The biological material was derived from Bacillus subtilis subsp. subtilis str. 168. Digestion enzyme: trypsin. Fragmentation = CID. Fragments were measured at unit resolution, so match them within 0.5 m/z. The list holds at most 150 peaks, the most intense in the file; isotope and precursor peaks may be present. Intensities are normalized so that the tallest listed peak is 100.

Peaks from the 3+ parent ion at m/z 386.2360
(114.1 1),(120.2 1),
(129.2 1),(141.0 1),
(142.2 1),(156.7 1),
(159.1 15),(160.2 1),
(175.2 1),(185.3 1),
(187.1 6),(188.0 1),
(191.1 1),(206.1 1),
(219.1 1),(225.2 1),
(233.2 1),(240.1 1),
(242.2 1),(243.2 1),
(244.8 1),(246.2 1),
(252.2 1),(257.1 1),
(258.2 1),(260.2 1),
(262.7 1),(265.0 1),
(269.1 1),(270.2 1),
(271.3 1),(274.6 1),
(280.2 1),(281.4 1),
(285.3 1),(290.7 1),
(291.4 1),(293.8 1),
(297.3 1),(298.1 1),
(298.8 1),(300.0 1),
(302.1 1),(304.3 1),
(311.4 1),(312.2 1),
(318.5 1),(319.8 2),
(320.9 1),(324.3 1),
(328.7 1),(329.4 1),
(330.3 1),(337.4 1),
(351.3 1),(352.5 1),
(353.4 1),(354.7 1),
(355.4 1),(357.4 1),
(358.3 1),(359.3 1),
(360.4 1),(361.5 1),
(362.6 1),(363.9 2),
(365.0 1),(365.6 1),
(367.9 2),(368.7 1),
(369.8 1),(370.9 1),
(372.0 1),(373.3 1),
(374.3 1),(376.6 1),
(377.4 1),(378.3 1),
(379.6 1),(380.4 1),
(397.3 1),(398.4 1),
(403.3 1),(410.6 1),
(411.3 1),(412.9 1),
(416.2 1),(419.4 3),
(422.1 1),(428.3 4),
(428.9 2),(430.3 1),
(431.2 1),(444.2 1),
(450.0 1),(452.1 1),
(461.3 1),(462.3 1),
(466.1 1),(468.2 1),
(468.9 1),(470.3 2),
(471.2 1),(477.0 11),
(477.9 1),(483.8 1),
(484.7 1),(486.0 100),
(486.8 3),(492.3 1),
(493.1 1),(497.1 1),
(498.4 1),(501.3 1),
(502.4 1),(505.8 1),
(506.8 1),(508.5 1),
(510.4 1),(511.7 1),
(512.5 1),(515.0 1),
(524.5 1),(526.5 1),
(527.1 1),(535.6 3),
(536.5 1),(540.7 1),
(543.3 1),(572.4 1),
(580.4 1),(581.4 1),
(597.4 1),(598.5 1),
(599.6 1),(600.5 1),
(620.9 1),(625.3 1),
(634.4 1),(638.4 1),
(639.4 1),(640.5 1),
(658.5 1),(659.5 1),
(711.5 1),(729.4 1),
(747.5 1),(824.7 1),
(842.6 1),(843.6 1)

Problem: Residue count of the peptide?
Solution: The peptide has 10 residues.

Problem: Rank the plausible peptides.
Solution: {"SVDEKPIKIK": "99%"}

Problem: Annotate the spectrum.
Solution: y8²⁺ = 486.0; a2 = 159.1; y8-H2O²⁺ = 477.0; b2 = 187.1; y7²⁺ = 428.3; y9²⁺ = 535.6; y7-H2O²⁺ = 419.4

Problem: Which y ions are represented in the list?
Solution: y7, y8 and y9.

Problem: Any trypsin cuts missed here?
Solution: The count is 1, after K8.

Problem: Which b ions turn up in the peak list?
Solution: b2.